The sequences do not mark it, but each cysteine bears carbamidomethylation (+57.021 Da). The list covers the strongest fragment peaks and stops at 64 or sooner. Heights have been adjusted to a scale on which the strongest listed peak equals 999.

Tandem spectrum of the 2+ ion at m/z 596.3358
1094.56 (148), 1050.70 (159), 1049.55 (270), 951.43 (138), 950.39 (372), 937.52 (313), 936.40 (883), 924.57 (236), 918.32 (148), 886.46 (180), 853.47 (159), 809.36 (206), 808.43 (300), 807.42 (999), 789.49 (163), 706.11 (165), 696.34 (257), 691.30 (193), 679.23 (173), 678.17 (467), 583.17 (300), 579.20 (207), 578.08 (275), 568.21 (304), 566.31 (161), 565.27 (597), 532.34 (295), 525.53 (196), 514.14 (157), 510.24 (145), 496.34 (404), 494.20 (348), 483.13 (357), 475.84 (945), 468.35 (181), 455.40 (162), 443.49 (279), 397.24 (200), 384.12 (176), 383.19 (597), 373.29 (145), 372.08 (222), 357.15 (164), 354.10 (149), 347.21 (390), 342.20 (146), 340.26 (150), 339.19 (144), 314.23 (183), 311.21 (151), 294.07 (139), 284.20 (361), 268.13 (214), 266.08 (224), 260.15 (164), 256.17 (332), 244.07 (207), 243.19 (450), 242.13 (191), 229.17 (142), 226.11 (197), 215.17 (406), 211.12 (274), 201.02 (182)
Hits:
#1 AALEEIAFSIK: 99%
Matched intensity: 36%; Cleavages seen: 8 of 10; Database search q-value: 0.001; Taxon: Bacillus subtilis
Fragment annotation: y_2-H2O 242.13; b_3 256.17; y_2 260.15; y_3 347.21; a_4 357.15; y_4 494.20; b_5 514.14; y_9 2+ 525.53; y_5 565.27; y_5 isotope 566.31; y_6 678.17; y_6 isotope 679.23; y_7 807.42; y_7 isotope 808.43; y_8 936.40; y_8 isotope 937.52; y_9 1049.55; y_9 isotope 1050.70

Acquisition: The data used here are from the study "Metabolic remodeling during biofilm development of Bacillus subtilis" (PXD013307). The material is from Bacillus subtilis subsp. subtilis NCIB 3610 = ATCC 6051 = DSM 10. Recorded for this sample: strain: NCIB 3610; material: pellicle biofilm cells; time: 32 h. Digest: trypsin. Fragmentation mode: HCD. The fragment scans are low resolution (about ±0.5 m/z).